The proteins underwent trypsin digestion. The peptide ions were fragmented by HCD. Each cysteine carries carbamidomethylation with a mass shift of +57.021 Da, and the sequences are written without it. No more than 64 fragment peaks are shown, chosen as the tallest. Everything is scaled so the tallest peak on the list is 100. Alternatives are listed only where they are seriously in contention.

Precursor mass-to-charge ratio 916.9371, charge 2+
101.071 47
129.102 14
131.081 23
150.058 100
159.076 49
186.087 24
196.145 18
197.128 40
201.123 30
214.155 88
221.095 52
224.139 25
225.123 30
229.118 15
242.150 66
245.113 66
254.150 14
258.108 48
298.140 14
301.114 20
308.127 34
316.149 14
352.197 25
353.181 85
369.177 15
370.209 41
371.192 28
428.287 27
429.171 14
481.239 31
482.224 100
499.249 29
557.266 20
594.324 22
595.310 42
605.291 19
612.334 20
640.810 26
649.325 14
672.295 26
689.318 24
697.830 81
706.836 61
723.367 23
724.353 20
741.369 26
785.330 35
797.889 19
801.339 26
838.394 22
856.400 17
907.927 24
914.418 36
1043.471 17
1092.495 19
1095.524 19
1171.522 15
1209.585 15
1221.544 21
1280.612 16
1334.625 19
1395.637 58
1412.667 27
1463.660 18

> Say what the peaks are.
- 101.071: a1
- 131.081: internal-SA-CO
- 150.058: y1
- 159.076: internal-SA
- 186.087: internal-NA
- 201.123: internal-IS
- 214.155: a2
- 221.095: y2
- 224.139: b2-H2O
- 225.123: b2-NH3
- 229.118: internal-DI
- 242.150: b2
- 258.108: internal-QE
- 298.140: internal-DIS-H2O
- 301.114: internal-NAD
- 308.127: y3
- 316.149: internal-DIS
- 352.197: b3-H2O
- 353.181: b3-NH3
- 370.209: b3
- 371.192: internal-LQE
- 429.171: internal-QNAD
- 481.239: b4-H2O
- 482.224: b4-NH3
- 499.249: b4
- 594.324: b5-H2O
- 595.310: b5-NH3
- 605.291: b10-NH3++
- 612.334: b5
- 640.810: b11-NH3++
- 649.325: b11++
- 697.830: b12-H2O++
- 706.836: b12++
- 723.367: b6-H2O
- 724.353: b6-NH3
- 741.369: b6
- 797.889: b14-H2O++
- 838.394: b7-H2O
- 856.400: b7
- 907.927: prec-H2O++
- 1092.495: y10
- 1095.524: b9-NH3
- 1209.585: b10-NH3
- 1221.544: y11
- 1280.612: b11-NH3
- 1334.625: y12
- 1395.637: b12-NH3
- 1412.667: b12
- 1463.660: y13

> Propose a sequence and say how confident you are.
QLQELEDKQNADISAM (confident, 99%)

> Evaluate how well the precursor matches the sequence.
The mass error is -1.4 ppm, as the calculated m/z is 916.9384.

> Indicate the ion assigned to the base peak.
m/z 150.058 represents y1, namely the last residue (M), charge 1+.